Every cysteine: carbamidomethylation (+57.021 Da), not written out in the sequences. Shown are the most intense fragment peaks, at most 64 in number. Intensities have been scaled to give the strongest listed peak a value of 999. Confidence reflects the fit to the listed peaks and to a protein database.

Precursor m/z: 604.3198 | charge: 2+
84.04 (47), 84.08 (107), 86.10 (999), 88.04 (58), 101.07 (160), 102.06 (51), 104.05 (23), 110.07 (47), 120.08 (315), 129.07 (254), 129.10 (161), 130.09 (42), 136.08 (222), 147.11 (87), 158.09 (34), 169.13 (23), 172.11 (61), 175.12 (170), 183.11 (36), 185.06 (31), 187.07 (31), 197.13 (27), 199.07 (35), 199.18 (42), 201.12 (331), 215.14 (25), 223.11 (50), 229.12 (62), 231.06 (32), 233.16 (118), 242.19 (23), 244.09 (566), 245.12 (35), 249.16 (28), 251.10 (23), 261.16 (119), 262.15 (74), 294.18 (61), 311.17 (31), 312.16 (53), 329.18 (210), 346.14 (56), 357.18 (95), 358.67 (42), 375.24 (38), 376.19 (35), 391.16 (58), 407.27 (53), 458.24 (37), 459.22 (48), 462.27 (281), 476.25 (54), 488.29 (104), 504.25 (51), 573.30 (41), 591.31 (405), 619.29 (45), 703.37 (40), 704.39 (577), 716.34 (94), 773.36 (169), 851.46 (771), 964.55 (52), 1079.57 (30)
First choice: QDISKENVFK [98%]
Modified residues: none; Calculated mass: 1206.6245 Da; Mass error: +0.5 ppm; Intensity explained: 54%; Bond coverage: 5 of 9; Protein match: Protein phosphatase 1, regulatory subunit 15B (LOC127352404, A0A8C4ER14); Protein positions: 198-207; Neutral mass: 1206.625 Da; Order not shown by the fragments: S4-V8
Assignments: 84.04 E-H2O immonium | 84.08 K-NH3 immonium | 86.10 L/I immonium | 88.04 D immonium | 101.07 a1 | 102.06 E immonium | 120.08 F immonium | 129.10 y1-H2O | 130.09 y1-NH3 | 147.11 y1 | 183.11 internal-IS-H2O | 201.12 internal-IS | 229.12 internal-DI | 244.09 b2 | 294.18 y2 | 329.18 a3 | 357.18 b3 | 375.24 y3-H2O | 459.22 internal-SKEN | 851.46 y7 | 964.55 y8 | 1079.57 y9

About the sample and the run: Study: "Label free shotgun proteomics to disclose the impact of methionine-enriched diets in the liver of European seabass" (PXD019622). Organism(s): Dicentrarchus labrax. Conditions of this sample: material: liver; time: 85 days of feeding. The enzyme used for digestion was trypsin. Measured on Q Exactive.